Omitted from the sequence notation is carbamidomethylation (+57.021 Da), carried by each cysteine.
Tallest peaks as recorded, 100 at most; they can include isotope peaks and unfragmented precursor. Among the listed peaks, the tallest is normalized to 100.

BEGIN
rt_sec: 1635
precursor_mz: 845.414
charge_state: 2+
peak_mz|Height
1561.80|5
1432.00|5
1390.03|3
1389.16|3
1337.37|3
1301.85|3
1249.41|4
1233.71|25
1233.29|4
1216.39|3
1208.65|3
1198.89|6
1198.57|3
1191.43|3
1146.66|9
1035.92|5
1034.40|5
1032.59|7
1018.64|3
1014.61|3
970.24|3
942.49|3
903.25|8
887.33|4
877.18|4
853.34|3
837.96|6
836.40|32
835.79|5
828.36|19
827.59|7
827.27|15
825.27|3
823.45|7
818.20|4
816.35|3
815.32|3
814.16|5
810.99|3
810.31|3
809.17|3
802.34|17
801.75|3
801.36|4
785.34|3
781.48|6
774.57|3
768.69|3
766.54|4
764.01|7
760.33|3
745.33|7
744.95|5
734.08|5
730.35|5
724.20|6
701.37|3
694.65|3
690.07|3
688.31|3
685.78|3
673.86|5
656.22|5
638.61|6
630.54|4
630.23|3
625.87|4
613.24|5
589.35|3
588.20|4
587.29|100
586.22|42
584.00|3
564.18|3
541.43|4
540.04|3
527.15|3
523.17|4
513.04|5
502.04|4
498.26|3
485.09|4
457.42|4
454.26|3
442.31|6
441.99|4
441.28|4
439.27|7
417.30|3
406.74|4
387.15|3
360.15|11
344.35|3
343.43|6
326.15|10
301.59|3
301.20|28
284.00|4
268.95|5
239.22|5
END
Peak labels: 301.20 (y3 +PGK) | 745.33 (y7) | 802.34 (y8 +G) | 1146.66 (y11 +NET) | 1233.71 (y12 +S) | 457.42 (b4) | 326.15 (b3-H2O) | 439.27 (b4-H2O) | 836.40 (precursor-H2O(2+))
Best match: LETISNETGDSNKPGK 0.99
Share of listed intensity explained: 21% | Cleavages seen: 5 of 15 | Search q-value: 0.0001 | Observed mass: 1688.813 Da | Stretches of unproven order: L1-I4, N6-T8, D10-K13, P14-K16

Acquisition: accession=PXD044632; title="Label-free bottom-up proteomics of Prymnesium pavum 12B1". Sample: Prymnesium parvum. The sample was digested using trypsin. Setup: Orbitrap Fusion, CID. Fragment tolerance: 0.5 m/z.